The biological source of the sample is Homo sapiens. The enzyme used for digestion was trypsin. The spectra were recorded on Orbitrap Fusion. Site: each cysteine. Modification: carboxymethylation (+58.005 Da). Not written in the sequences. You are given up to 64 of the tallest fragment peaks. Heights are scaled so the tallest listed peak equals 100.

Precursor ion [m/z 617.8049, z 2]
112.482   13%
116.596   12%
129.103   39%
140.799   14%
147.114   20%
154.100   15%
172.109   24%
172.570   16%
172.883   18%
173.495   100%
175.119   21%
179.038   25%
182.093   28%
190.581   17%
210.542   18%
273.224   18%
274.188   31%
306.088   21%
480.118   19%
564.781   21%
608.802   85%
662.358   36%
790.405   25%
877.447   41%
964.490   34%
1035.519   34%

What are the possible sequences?
1) QAASSQSATEVR (confidence 0.99)

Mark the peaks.
y1 175.119; y2 274.188; y6 662.358; y7 790.405; y8 877.447; y9 964.490; y10 1035.519; b2-H2O 182.093; a2 172.109; precursor-H2O^2 608.802

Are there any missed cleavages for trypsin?
There are none.

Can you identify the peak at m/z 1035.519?
m/z 1035.519 represents y10, namely the last 10 residues (ASSQSATEVR), charge 1+.

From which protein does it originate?
Testis-expressed protein 9 (TEX9, Q8N6V9), residues 287 to 298.